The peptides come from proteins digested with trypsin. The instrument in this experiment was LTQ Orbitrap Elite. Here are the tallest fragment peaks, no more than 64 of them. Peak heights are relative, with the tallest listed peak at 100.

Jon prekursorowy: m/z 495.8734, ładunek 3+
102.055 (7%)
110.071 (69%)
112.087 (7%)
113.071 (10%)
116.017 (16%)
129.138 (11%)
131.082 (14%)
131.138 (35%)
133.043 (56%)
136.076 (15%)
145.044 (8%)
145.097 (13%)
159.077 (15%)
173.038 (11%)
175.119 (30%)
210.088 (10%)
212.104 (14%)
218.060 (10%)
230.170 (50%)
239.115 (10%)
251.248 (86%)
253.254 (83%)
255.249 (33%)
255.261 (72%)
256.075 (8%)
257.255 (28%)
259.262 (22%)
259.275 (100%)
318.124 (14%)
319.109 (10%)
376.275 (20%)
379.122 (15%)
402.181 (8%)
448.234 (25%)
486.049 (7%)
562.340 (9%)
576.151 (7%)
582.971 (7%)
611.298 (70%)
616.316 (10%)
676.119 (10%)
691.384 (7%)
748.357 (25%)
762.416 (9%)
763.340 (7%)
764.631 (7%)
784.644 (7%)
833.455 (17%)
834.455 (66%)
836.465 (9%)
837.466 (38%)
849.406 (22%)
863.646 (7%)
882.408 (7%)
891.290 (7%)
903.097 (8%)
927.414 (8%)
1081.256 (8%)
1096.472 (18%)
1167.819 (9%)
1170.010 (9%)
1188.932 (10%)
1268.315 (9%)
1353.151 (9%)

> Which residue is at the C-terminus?
Arginine, symbol R.

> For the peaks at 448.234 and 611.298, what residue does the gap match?
Peak-to-peak difference 163.064; matches tyrosine (Y), residue mass 163.063.

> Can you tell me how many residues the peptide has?
The peptide has 12 residues.

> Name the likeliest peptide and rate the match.
1. C(cam)GTASC(cam)THYLC(cam)R (prob. 99%)

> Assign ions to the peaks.
immonium H 110.071 | immonium R-NH3 112.087 | a1 133.043 | immonium Y 136.076 | y1 175.119 | b2 218.060 | y2-NH3 318.124 | b3 319.109 | internal THY 402.181 | y3 448.234 | y4 611.298 | y5 748.357 | y6 849.406 | y8 1096.472

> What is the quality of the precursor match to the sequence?
Taking 495.8726 as the calculated m/z, the error equals +1.7 ppm.